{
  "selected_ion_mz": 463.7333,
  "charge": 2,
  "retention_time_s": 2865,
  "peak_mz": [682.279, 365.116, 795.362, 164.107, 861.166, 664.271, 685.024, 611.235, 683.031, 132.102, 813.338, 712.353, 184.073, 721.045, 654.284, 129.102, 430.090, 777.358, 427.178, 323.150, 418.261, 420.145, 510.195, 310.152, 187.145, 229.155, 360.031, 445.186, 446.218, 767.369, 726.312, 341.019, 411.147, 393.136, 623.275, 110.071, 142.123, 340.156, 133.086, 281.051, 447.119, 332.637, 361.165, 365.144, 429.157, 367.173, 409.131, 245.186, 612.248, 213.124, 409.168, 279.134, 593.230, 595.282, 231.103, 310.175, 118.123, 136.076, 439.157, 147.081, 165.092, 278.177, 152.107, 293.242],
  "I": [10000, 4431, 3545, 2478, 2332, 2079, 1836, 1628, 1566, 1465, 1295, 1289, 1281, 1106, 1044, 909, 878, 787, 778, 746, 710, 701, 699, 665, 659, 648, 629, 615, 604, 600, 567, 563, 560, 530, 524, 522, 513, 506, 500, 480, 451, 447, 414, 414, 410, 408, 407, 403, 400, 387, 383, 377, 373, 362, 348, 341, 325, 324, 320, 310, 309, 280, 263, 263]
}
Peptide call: TAHGEDALL
Certainty: 99%
Formula: C39H63N11O15
Matched intensity: 37%
Bonds covered: 4 of 8
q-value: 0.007
Protein's organism: Homo sapiens
Order not shown by the fragments: T1-H3, E5-A7
What each peak is:
imm. H	110.07
y1	132.10
y2	245.19
b3	310.15
b7-H2O^2	332.64
b4	367.17
internal HGED	439.16
b6-H2O	593.23
a7	654.28
b7-H2O	664.27
b7	682.28
a8	767.37
b8-H2O	777.36
b8	795.36

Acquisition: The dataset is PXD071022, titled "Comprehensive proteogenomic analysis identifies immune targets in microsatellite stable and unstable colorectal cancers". Sample: Homo sapiens. Conditions of this sample: material: primary tumor tissue (rectum); clinical group: rectum adenocarcinoma; extract: HLA class I peptides (W6/32 immunoprecipitation). The peptides were not produced by a protease digestion step. Instrument = Orbitrap Ascend.